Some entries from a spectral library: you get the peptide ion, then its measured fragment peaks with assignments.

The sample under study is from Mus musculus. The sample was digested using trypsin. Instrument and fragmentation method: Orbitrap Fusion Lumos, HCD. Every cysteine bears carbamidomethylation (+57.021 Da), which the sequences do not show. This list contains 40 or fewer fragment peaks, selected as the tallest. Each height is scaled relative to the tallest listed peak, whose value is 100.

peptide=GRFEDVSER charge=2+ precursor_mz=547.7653
#1 Mz:120.081 | height:2 | annotation:imm F
#2 Mz:158.092 | height:2 | annotation:y1-NH3
#3 Mz:175.119 | height:17 | annotation:y1
#4 Mz:197.104 | height:7 | annotation:b2-NH3
#5 Mz:198.124 | height:5
#6 Mz:199.181 | height:30
#7 Mz:214.130 | height:2 | annotation:b2
#8 Mz:226.119 | height:13
#9 Mz:227.176 | height:6
#10 Mz:341.147 | height:18
#11 Mz:354.213 | height:2
#12 Mz:377.206 | height:3
#13 Mz:377.697 | height:5
#14 Mz:386.210 | height:4
#15 Mz:391.196 | height:3 | annotation:y3
#16 Mz:417.219 | height:13
#17 Mz:426.223 | height:3
#18 Mz:434.737 | height:100
#19 Mz:490.261 | height:15 | annotation:y4
#20 Mz:491.276 | height:5
#21 Mz:510.742 | height:3 | annotation:y8-NH3++
#22 Mz:511.298 | height:4
#23 Mz:528.327 | height:82
#24 Mz:533.283 | height:2
#25 Mz:538.767 | height:3
#26 Mz:605.275 | height:23
#27 Mz:643.353 | height:25
#28 Mz:694.353 | height:2
#29 Mz:704.336 | height:3 | annotation:b6
#30 Mz:734.331 | height:6 | annotation:y6
#31 Mz:754.383 | height:4
#32 Mz:771.411 | height:23
#33 Mz:773.360 | height:2 | annotation:b7-H2O
#34 Mz:791.370 | height:3 | annotation:b7
#35 Mz:851.434 | height:3
#36 Mz:868.462 | height:69
#37 Mz:881.399 | height:11 | annotation:y7
#38 Mz:892.415 | height:5 | annotation:a8
#39 Mz:920.410 | height:5 | annotation:b8
#40 Mz:938.414 | height:2
Match confidence: 99%

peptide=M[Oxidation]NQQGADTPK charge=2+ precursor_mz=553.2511
#1 Mz:129.102 | height:100 | annotation:y1-H2O
#2 Mz:130.086 | height:11 | annotation:y1-NH3
#3 Mz:147.113 | height:40 | annotation:y1
#4 Mz:171.113 | height:37
#5 Mz:178.336 | height:21
#6 Mz:199.107 | height:36
#7 Mz:201.124 | height:26
#8 Mz:216.097 | height:19
#9 Mz:217.063 | height:15
#10 Mz:226.156 | height:19 | annotation:y2-H2O
#11 Mz:238.118 | height:18
#12 Mz:244.166 | height:91 | annotation:y2
#13 Mz:245.166 | height:15
#14 Mz:262.089 | height:15 | annotation:b2
#15 Mz:263.089 | height:14
#16 Mz:345.216 | height:17 | annotation:y3
#17 Mz:346.215 | height:23
#18 Mz:414.203 | height:16 | annotation:y8-NH3++
#19 Mz:494.255 | height:15
#20 Mz:501.244 | height:32
#21 Mz:503.259 | height:61
#22 Mz:520.273 | height:21
#23 Mz:531.278 | height:21 | annotation:y5
#24 Mz:544.772 | height:20
#25 Mz:579.255 | height:27
#26 Mz:588.300 | height:32 | annotation:y6
#27 Mz:589.295 | height:34
#28 Mz:606.276 | height:26
#29 Mz:621.317 | height:28
#30 Mz:622.324 | height:47
#31 Mz:692.357 | height:38
#32 Mz:693.362 | height:71
#33 Mz:717.360 | height:18
#34 Mz:803.419 | height:21
#35 Mz:821.420 | height:16
#36 Mz:878.438 | height:18
#37 Mz:907.444 | height:28
#38 Mz:908.458 | height:97
Match confidence: 99%

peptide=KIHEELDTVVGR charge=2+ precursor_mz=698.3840
#1 Mz:129.101 | height:19
#2 Mz:136.075 | height:3
#3 Mz:166.059 | height:5
#4 Mz:175.118 | height:10 | annotation:y1
#5 Mz:197.164 | height:8
#6 Mz:215.112 | height:3 | annotation:y2-NH3
#7 Mz:221.139 | height:7
#8 Mz:224.174 | height:5 | annotation:b2-H2O
#9 Mz:232.139 | height:7 | annotation:y2
#10 Mz:239.113 | height:14 | annotation:int(HE-CO)
#11 Mz:249.097 | height:7 | annotation:int(HE-H2O)
#12 Mz:251.149 | height:9 | annotation:int(IH)
#13 Mz:267.108 | height:30 | annotation:int(HE)
#14 Mz:279.143 | height:4
#15 Mz:307.141 | height:5
#16 Mz:314.182 | height:4 | annotation:y3-NH3
#17 Mz:331.208 | height:5 | annotation:y3
#18 Mz:351.249 | height:4 | annotation:a3
#19 Mz:361.234 | height:9 | annotation:b3-H2O
#20 Mz:378.141 | height:9 | annotation:int(HEE-H2O)
#21 Mz:379.243 | height:8 | annotation:b3
#22 Mz:396.151 | height:7 | annotation:int(HEE)
#23 Mz:408.189 | height:5
#24 Mz:430.277 | height:4 | annotation:y4
#25 Mz:470.204 | height:3
#26 Mz:509.241 | height:4
#27 Mz:531.325 | height:43 | annotation:y5
#28 Mz:559.785 | height:5
#29 Mz:568.790 | height:7 | annotation:y10-H2O++
#30 Mz:577.795 | height:81 | annotation:y10++
#31 Mz:624.263 | height:6
#32 Mz:634.339 | height:4 | annotation:y11++
#33 Mz:646.353 | height:19 | annotation:y6
#34 Mz:759.436 | height:27 | annotation:y7
#35 Mz:870.477 | height:7 | annotation:y8-H2O
#36 Mz:888.479 | height:66 | annotation:y8
#37 Mz:999.510 | height:13 | annotation:y9-H2O
#38 Mz:1017.522 | height:100 | annotation:y9
#39 Mz:1154.581 | height:41 | annotation:y10
#40 Mz:1267.670 | height:11 | annotation:y11
Match confidence: 99%

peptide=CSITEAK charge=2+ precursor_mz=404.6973
#1 Mz:120.081 | height:66
#2 Mz:129.066 | height:14
#3 Mz:129.102 | height:75 | annotation:y1-H2O
#4 Mz:130.087 | height:39 | annotation:y1-NH3
#5 Mz:133.043 | height:71 | annotation:a1
#6 Mz:147.113 | height:57 | annotation:y1
#7 Mz:157.061 | height:19
#8 Mz:159.113 | height:23
#9 Mz:173.129 | height:19
#10 Mz:175.054 | height:15
#11 Mz:175.119 | height:64
#12 Mz:184.109 | height:16
#13 Mz:200.139 | height:16 | annotation:y2-H2O
#14 Mz:201.124 | height:15 | annotation:y2-NH3
#15 Mz:203.049 | height:17
#16 Mz:212.104 | height:12
#17 Mz:218.151 | height:100 | annotation:y2
#18 Mz:220.076 | height:47 | annotation:a2
#19 Mz:230.060 | height:19 | annotation:b2-H2O
#20 Mz:231.099 | height:31 | annotation:int(TE)
#21 Mz:248.070 | height:29 | annotation:b2
#22 Mz:302.140 | height:16
#23 Mz:303.215 | height:54
#24 Mz:304.162 | height:17
#25 Mz:326.178 | height:14
#26 Mz:329.183 | height:33 | annotation:y3-H2O
#27 Mz:347.194 | height:22 | annotation:y3
#28 Mz:395.696 | height:20 | annotation:prec-H2O++
#29 Mz:415.199 | height:24
#30 Mz:418.242 | height:14
#31 Mz:432.228 | height:31
#32 Mz:448.241 | height:91 | annotation:y4
#33 Mz:526.310 | height:14
#34 Mz:554.304 | height:45
#35 Mz:561.322 | height:32 | annotation:y5
#36 Mz:579.290 | height:42
#37 Mz:639.394 | height:14
#38 Mz:648.355 | height:36 | annotation:y6
#39 Mz:680.341 | height:19
#40 Mz:697.262 | height:13
Match confidence: 99%

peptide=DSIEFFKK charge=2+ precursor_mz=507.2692
#1 Mz:120.081 | height:9 | annotation:imm F
#2 Mz:129.102 | height:44 | annotation:y1-H2O
#3 Mz:130.050 | height:7
#4 Mz:130.086 | height:8 | annotation:y1-NH3
#5 Mz:147.113 | height:13 | annotation:y1
#6 Mz:157.061 | height:4
#7 Mz:173.128 | height:21 | annotation:int(SI-CO)
#8 Mz:175.071 | height:36 | annotation:a2
#9 Mz:185.056 | height:4 | annotation:b2-H2O
#10 Mz:201.124 | height:6 | annotation:int(SI)
#11 Mz:203.067 | height:22 | annotation:b2
#12 Mz:215.139 | height:7 | annotation:int(IE-CO)
#13 Mz:243.135 | height:12 | annotation:int(IE)
#14 Mz:249.124 | height:4 | annotation:int(EF-CO)
#15 Mz:257.198 | height:6 | annotation:y2-H2O
#16 Mz:267.150 | height:5 | annotation:int(FF-CO)
#17 Mz:270.146 | height:9
#18 Mz:275.209 | height:28 | annotation:y2
#19 Mz:276.171 | height:27 | annotation:int(FK)
#20 Mz:277.119 | height:13 | annotation:int(EF)
#21 Mz:295.145 | height:3 | annotation:int(FF)
#22 Mz:298.141 | height:19 | annotation:b3-H2O
#23 Mz:316.152 | height:5 | annotation:b3
#24 Mz:340.694 | height:4 | annotation:y5-H2O++
#25 Mz:390.204 | height:8 | annotation:int(IEF)
#26 Mz:406.240 | height:11 | annotation:y6++
#27 Mz:422.278 | height:21 | annotation:y3
#28 Mz:423.242 | height:4 | annotation:int(FFK)
#29 Mz:424.189 | height:5 | annotation:int(EFF)
#30 Mz:445.196 | height:6 | annotation:b4
#31 Mz:449.757 | height:9 | annotation:y7++
#32 Mz:498.266 | height:5 | annotation:prec-H2O++
#33 Mz:552.288 | height:5 | annotation:int(EFFK)
#34 Mz:569.346 | height:46 | annotation:y4
#35 Mz:570.304 | height:4
#36 Mz:680.378 | height:24 | annotation:y5-H2O
#37 Mz:698.388 | height:100 | annotation:y5
#38 Mz:811.473 | height:37 | annotation:y6
#39 Mz:898.502 | height:4 | annotation:y7
#40 Mz:908.489 | height:3
Match confidence: 99%

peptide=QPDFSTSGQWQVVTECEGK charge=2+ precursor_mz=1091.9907
#1 Mz:120.080 | height:18 | annotation:imm F
#2 Mz:129.102 | height:11 | annotation:y1-H2O
#3 Mz:159.092 | height:14 | annotation:imm W
#4 Mz:204.134 | height:29 | annotation:y2
#5 Mz:208.108 | height:11 | annotation:b2-H2O
#6 Mz:209.092 | height:24 | annotation:b2-NH3
#7 Mz:235.108 | height:32 | annotation:int(FS)
#8 Mz:290.082 | height:14 | annotation:int(EC)
#9 Mz:315.158 | height:28
#10 Mz:323.136 | height:12 | annotation:b3-H2O
#11 Mz:324.120 | height:47 | annotation:b3-NH3
#12 Mz:333.178 | height:16 | annotation:y3
#13 Mz:425.184 | height:10
#14 Mz:443.194 | height:51
#15 Mz:470.204 | height:9 | annotation:b4-H2O
#16 Mz:471.191 | height:30 | annotation:b4-NH3
#17 Mz:493.209 | height:62 | annotation:y4
#18 Mz:540.212 | height:14
#19 Mz:558.223 | height:24 | annotation:b5-NH3
#20 Mz:604.245 | height:12 | annotation:y5-H2O
#21 Mz:622.253 | height:32 | annotation:y5
#22 Mz:641.263 | height:12
#23 Mz:705.293 | height:10 | annotation:y6-H2O
#24 Mz:723.299 | height:100 | annotation:y6
#25 Mz:728.290 | height:13
#26 Mz:822.368 | height:66 | annotation:y7
#27 Mz:921.431 | height:39 | annotation:y8
#28 Mz:930.396 | height:29 | annotation:b9-H2O
#29 Mz:1032.466 | height:16 | annotation:y9-NH3
#30 Mz:1049.505 | height:24 | annotation:y9
#31 Mz:1082.988 | height:39 | annotation:prec-H2O++
#32 Mz:1116.462 | height:14 | annotation:b10-H2O
#33 Mz:1216.547 | height:10
#34 Mz:1235.562 | height:29 | annotation:y10
#35 Mz:1244.530 | height:34 | annotation:b11-H2O
#36 Mz:1315.593 | height:12
#37 Mz:1343.591 | height:23 | annotation:b12-H2O
#38 Mz:1420.661 | height:18 | annotation:y12
#39 Mz:1442.648 | height:22
#40 Mz:1507.684 | height:19 | annotation:y13
Match confidence: 99%